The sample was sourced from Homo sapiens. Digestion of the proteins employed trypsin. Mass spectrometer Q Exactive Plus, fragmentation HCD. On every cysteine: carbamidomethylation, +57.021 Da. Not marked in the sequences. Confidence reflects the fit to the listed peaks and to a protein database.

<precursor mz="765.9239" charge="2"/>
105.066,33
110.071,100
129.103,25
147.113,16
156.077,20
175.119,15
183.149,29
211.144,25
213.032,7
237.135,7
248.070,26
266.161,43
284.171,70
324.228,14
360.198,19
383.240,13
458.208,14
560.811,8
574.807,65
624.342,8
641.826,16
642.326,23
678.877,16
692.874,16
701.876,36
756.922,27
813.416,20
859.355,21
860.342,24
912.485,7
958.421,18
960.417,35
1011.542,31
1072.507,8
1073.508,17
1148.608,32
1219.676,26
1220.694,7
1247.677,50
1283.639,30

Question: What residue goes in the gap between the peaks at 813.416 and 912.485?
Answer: The peaks are 99.069 apart, matching valine (V) with residue mass 99.068.

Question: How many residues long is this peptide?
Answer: Its length is 13 residues.

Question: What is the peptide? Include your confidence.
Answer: LLGEREDVVHVHK (confidence 0.99)

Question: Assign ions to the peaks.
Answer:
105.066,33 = ?
110.071,100 = imm. H
129.103,25 = y1-H2O
147.113,16 = y1
156.077,20 = ?
175.119,15 = ?
183.149,29 = ?
211.144,25 = ?
213.032,7 = ?
237.135,7 = int VH
248.070,26 = ?
266.161,43 = y2-H2O
284.171,70 = y2
324.228,14 = ?
360.198,19 = ?
383.240,13 = y3
458.208,14 = ?
560.811,8 = ?
574.807,65 = b10^2
624.342,8 = b11^2
641.826,16 = ?
642.326,23 = ?
678.877,16 = ?
692.874,16 = b12^2
701.876,36 = ?
756.922,27 = p-H2O^2
813.416,20 = b7
859.355,21 = ?
860.342,24 = ?
912.485,7 = b8
958.421,18 = ?
960.417,35 = ?
1011.542,31 = b9
1072.507,8 = ?
1073.508,17 = ?
1148.608,32 = b10
1219.676,26 = a11
1220.694,7 = ?
1247.677,50 = b11
1283.639,30 = ?

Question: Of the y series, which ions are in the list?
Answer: y1, y2 and y3.

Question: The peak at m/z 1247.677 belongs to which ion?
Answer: Ion b11 is the peak at m/z 1247.677: the first 11 residues (LLGEREDVVHV), charge 1+.

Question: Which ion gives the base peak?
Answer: m/z 110.071 corresponds to imm. H, i.e. the immonium ion of histidine.

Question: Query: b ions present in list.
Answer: b7, b8, b9, b10, b11 and b12.